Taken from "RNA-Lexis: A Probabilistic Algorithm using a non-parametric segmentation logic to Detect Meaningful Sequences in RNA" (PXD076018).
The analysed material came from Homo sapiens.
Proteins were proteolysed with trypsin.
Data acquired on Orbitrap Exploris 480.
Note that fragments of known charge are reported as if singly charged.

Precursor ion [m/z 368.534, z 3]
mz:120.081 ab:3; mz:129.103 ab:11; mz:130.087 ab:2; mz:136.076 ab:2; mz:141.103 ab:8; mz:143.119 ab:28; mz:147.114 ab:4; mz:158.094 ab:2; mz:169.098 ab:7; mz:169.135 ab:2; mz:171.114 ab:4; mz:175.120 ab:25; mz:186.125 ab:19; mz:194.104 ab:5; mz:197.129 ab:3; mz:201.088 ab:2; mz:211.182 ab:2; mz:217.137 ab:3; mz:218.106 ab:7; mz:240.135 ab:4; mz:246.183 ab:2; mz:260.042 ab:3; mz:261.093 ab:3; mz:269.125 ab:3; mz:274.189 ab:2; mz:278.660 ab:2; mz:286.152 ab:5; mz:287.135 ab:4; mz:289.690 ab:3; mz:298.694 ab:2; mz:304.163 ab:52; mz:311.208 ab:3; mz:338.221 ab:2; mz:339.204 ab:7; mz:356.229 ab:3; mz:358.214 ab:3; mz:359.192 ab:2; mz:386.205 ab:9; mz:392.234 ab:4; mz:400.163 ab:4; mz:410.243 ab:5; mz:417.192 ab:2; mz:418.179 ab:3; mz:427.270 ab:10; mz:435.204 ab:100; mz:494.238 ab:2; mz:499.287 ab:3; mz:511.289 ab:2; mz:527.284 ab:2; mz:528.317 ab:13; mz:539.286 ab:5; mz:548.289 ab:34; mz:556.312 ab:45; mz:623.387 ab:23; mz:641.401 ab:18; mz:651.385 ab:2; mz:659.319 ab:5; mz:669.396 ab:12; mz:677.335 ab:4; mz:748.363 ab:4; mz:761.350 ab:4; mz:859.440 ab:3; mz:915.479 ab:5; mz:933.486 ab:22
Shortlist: {"GLK(+57.02)AELMER": "60%", "(+57.02)-GLKAELMER": "30%"}
Peak identities, taking the likeliest candidate:
  435.204 y3+
  304.163 y2+
  556.312 b5+
  548.289 y4+
  143.119 a2+
  175.120 y1+
  933.486 y7+
  641.401 a6+
  528.317 a5+
  669.396 b6+
  427.270 b4+
  386.205 internal K(+57.02)AE
  339.204 b3-NH3+
  218.106 y3++
  286.152 y2-H2O+
  659.319 y5-H2O+
  539.286 b5-NH3+
  915.479 y7-H2O+
  410.243 b4-NH3+
  748.363 y6+
  287.135 y2-NH3+
  171.114 b2+
  677.335 y5+
  356.229 b3+
  418.179 y3-NH3+
  499.287 internal LK(+57.02)AE
  261.093 internal ME
  651.385 b6-H2O+
  278.660 b5++
  158.094 y1-NH3+
  201.088 internal AE
  338.221 b3-H2O+
  417.192 y3-H2O+